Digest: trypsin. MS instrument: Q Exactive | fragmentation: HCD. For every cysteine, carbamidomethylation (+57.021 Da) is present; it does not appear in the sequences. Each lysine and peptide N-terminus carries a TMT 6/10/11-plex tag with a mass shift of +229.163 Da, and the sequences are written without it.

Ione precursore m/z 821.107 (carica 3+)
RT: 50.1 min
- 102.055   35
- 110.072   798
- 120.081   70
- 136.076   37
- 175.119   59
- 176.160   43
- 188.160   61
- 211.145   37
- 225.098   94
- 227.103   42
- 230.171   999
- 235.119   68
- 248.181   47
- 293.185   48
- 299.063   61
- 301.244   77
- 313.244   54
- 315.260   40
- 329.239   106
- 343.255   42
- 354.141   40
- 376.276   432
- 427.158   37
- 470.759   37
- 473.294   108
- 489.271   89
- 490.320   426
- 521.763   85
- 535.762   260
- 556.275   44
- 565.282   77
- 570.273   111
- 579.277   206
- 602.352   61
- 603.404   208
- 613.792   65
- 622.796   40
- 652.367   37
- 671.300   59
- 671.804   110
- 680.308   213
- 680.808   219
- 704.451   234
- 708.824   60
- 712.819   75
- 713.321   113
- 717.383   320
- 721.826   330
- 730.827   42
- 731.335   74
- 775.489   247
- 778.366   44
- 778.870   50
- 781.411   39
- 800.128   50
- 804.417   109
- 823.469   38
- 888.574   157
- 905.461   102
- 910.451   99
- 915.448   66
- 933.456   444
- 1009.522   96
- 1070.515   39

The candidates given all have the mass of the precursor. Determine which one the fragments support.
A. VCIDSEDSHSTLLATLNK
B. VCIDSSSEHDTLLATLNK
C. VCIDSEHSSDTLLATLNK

Answer: C
The b and y ion matches total 14 for A, 14 for B and 18 for C.

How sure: high, 99%
Identified fragments: Imm-E at 102.055; Imm-H at 110.072; internal-HS at 225.098; whole tag at 230.171; a1 at 301.244; b1 at 329.239; internal-SEH at 354.141; y1 at 376.276; internal-HSSD at 427.158; y2-NH3 at 473.294; b2 at 489.271; y2 at 490.320; b7++ at 535.762; b8-H2O++ at 570.273; b8++ at 579.277; b3 at 602.352; y3 at 603.404; b9-H2O++ at 613.792; b9++ at 622.796; b10-H2O++ at 671.300; b10++ at 680.308; b10++ isotope at 680.808; y4 at 704.451; b4 at 717.383; b11-H2O++ at 721.826; b11++ at 730.827; b11++ isotope at 731.335; y5 at 775.489; b12-H2O++ at 778.366; b12-H2O++ isotope at 778.870; b5 at 804.417; y6 at 888.574; a6 at 905.461; b6-H2O at 915.448; b6 at 933.456; b7 at 1070.515